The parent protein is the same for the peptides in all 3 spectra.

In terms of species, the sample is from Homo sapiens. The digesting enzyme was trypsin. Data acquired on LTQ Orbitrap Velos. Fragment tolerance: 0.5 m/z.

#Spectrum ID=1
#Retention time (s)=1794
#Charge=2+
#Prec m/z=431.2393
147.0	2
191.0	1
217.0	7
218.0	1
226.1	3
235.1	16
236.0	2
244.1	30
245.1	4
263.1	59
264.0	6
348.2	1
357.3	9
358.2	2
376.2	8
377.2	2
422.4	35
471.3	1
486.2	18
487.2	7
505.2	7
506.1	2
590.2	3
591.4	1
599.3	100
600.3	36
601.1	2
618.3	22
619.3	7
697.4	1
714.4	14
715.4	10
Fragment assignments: 599.3 y5; 263.1 b2; 600.3 y5 isotope; 422.4 p-18^2; 244.1 y2; 618.3 b5; 486.2 y4; 235.1 a2; 714.4 y6; 715.4 b6; 357.3 y3; 376.2 b3; 619.3 b5 isotope; 505.2 b4; 226.1 y2-18; 590.2 a5; 506.1 b4 isotope; 377.2 b3 isotope; 348.2 a3
Matches:
1. FDLEIPK, 99%

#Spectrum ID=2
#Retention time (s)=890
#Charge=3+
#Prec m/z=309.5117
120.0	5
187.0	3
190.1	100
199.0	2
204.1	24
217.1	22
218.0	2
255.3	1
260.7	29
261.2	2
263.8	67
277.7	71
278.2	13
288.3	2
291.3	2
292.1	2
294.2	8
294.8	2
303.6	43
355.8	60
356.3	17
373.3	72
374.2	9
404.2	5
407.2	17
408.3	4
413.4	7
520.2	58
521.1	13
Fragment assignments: 373.3 y3; 277.7 b5^2; 355.8 b6^2; 520.2 y4; 303.6 p-18^3; 260.7 y4^2; 204.1 b4^2; 217.1 y2; 407.2 b4; 521.1 y4 isotope; 374.2 y3 isotope; 294.2 b3; 404.2 b7^2; 408.3 b4 isotope; 187.0 y3^2
Matches:
1. GHVLFRPT, 99%

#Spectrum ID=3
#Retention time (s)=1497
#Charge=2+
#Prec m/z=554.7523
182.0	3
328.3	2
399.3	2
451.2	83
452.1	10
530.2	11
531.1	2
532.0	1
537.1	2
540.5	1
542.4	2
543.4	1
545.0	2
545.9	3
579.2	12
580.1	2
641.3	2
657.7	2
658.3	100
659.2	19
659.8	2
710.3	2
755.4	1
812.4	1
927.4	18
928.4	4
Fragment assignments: 658.3 b6; 451.2 y4; 659.2 b6 isotope; 927.4 b9; 579.2 y5; 530.2 b5; 452.1 y4 isotope; 928.4 b9 isotope; 545.9 p-18^2; 182.0 y1; 641.3 b6-17; 531.1 b5 isotope; 580.1 y5 isotope; 399.3 b4; 812.4 b8; 755.4 b7
Matches:
1. ILGDMQPGDY, 99%

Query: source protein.
Inter-alpha-trypsin inhibitor heavy chain H1 (ITIH1, P19827).

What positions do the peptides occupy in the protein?
FDLEIPK (87-93), GHVLFRPT (230-237), ILGDMQPGDY (318-327).

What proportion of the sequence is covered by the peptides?
25 of 911 amino acid residues (3%).